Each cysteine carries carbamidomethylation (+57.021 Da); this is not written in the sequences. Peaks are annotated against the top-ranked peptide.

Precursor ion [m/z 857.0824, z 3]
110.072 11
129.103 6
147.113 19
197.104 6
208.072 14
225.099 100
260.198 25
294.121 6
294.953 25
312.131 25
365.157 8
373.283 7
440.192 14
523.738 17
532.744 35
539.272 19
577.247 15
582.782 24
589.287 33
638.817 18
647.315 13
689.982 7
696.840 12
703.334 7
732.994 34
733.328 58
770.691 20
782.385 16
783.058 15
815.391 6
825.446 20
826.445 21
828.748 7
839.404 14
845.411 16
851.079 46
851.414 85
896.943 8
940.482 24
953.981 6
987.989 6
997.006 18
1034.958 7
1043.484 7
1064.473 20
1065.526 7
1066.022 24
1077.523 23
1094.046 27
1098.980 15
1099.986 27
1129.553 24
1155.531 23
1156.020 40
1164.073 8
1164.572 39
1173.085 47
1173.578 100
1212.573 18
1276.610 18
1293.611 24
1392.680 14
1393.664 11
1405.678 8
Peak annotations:
ion	m/z
y1 +K	147.113
y2 +I	260.198
y3 +I	373.283
y7	825.446
y8 +D	940.482
y9 +H	1077.523
y9++	539.272
y10 +S	1164.572
y10++	582.782
y11 +E	1293.611
y11++	647.315
y12 +V	1392.680
y12++	696.840
y16++	896.943
y18++ +SL	997.006
y19++ +H	1065.526
y20++ +G	1094.046
y21++ +A	1129.553
y22++ +S	1173.085
y22+++	782.385
b2 +SH	225.099
b3 +S	312.131
b5 +AG	440.192
b6 +H	577.247
b11	1064.473
b11++	532.744
b12++ +L	589.287
b13 +V	1276.610
b13++	638.817
b14 +E	1405.678
b14++	703.334
b16++ +SH	815.391
b21++	1098.980
b22++ +I	1155.531
y1-H2O	129.103
y18-H2O++	987.989
y22-H2O++	1164.073
b3-H2O	294.121
b4-H2O	365.157
b11-H2O++	523.738
a2	197.104
precursor-H2O+++	851.079
precursor-NH3+++	851.414
immonium H	110.072
y7 isotope	826.445
y22++ isotope	1173.578
Best candidate: SHSAGHSLASELVESHDGHEEIIK [very high]
Calculated monoisotopic mass: 2568.2205 Da | Precursor error: +1.9 ppm | Explained intensity: 75% | Bond coverage: 16 of 23 | From protein: Tuftelin (TUFT1, Q9NNX1) | Protein positions: 56-79 | Precursor neutral mass: 2568.225 Da | Residues whose order the peaks leave open: S1-H2, S7-L8, A9-E11, G18-E21

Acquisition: The sample is from Homo sapiens. Tandem mass spectra were obtained by HCD.